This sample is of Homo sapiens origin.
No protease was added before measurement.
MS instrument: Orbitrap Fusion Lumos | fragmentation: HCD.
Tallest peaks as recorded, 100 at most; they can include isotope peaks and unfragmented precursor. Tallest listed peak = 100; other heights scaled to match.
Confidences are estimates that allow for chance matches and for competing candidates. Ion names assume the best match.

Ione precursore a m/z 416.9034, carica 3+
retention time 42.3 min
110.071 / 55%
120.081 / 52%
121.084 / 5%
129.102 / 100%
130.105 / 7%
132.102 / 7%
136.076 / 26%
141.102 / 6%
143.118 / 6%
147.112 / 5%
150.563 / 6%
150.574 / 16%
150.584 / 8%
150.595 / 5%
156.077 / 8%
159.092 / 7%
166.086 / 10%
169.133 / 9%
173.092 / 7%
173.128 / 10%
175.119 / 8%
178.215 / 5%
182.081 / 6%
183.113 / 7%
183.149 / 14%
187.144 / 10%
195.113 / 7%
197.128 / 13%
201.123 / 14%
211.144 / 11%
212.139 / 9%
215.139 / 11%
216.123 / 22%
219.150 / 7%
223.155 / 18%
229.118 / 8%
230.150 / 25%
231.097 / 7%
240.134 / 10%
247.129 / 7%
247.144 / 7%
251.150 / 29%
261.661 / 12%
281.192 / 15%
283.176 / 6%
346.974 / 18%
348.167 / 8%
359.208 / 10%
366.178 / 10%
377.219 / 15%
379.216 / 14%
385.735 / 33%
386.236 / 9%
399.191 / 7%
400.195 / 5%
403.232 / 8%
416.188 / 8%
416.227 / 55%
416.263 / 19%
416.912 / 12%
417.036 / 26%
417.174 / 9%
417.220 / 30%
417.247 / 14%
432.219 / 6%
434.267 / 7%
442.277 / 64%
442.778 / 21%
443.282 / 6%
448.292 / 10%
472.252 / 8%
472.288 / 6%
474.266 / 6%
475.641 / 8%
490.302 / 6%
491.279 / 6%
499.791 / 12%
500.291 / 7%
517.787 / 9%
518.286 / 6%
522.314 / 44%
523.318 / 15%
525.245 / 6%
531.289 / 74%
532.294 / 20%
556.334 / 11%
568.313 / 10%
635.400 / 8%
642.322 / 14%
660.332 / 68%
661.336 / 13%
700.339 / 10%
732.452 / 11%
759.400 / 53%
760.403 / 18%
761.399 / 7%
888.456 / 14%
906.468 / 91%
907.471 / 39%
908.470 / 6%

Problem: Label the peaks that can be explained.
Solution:
m/z 247.129: y2 +EV
m/z 403.232: y3 +R
m/z 474.266: y4 +A
m/z 531.289: y5 +G
m/z 660.332: y6 +E
m/z 759.400: y7 +V
m/z 906.468: y8 +F
m/z 517.787: y9(2+) +K
m/z 568.313: y10(2+) +T
m/z 215.139: b2 +LT
m/z 490.302: b4 +KF
m/z 229.118: y2-H2O
m/z 642.322: y6-H2O
m/z 888.456: y8-H2O
m/z 197.128: b2-H2O
m/z 472.288: b4-H2O
m/z 379.216: b7-H2O(2+)
m/z 187.144: a2
m/z 359.208: int(TKF-H2O)
m/z 377.219: int(TKF)
m/z 120.081: imm(F)
m/z 121.084: imm(F) iso1
m/z 518.286: y9(2+) iso1
m/z 532.294: y5 iso1
m/z 661.336: y6 iso1
m/z 760.403: y7 iso1
m/z 907.471: y8 iso1
m/z 908.470: y8 iso2

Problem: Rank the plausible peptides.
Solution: LTKFVEGAREV (confident)

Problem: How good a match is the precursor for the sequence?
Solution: A theoretical m/z of 416.9031 puts the error at +0.8 ppm.

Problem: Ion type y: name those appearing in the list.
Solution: y2, y3, y4, y5, y6, y7, y8, y9 and y10.

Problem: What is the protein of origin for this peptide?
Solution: Carbamoyl-phosphate synthase [ammonia], mitochondrial (CPS1, P31327), residues 1166 to 1176.